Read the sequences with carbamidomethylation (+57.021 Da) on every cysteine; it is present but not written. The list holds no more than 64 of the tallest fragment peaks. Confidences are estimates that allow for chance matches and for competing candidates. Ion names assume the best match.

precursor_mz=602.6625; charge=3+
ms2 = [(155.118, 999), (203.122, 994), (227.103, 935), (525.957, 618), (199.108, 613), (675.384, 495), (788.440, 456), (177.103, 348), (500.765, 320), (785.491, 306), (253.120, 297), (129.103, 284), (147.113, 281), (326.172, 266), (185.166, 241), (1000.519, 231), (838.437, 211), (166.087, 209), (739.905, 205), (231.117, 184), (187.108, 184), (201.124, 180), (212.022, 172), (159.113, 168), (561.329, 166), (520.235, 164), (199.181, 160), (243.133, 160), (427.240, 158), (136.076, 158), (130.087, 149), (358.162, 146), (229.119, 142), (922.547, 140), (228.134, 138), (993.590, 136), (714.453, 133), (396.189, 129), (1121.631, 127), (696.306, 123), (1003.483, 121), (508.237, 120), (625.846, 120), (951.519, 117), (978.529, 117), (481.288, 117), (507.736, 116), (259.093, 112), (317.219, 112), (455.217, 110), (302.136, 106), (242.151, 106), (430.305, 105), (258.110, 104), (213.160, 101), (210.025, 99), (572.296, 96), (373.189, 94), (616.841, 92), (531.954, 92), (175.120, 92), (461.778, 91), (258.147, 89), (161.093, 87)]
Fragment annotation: 129.103 [y1-H2O+] | 130.087 [y1-NH3+] | 147.113 [y1+] | 159.113 [y3++] | 203.122 [a2+] | 231.117 [b2+] | 258.110 [EGA internal] | 317.219 [y3+] | 326.172 [PEV internal] | 358.162 [EVE internal] | 430.305 [y4+] | 455.217 [PEVE internal] | 461.778 [y9++] | 525.957 [y16+++] | 561.329 [y12++] | 616.841 [y13-H2O++] | 625.846 [y13++] | 675.384 [y14++] | 714.453 [y7+] | 739.905 [y15++] | 785.491 [y8+] | 788.440 [y16++] | 922.547 [y9+] | 993.590 [y10+] | 1003.483 [b10-H2O+] | 1121.631 [y12+]
Proposed sequence: VMPEVEGAAHANGLLGLK
Conf.: secure
Other possibilities: none found
Elemental formula: C79H132N22O24S
Theoretical neutral mass: 1804.9506 Da
Precursor error: +8.4 ppm
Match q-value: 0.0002
Protein match: Beta-hexosaminidase (NEMVEDRAFT_v1g248668, A7T3N0)
Position in protein: 246-263
Measured neutral mass: 1804.966 Da
Order not shown by the fragments: V1-M2, G7-A8, N12-L14, G16-L17

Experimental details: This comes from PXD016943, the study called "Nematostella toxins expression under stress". Derived from Nematostella vectensis. Cleavage enzyme: trypsin. MS2 spectra: HCD, acquired on Q Exactive.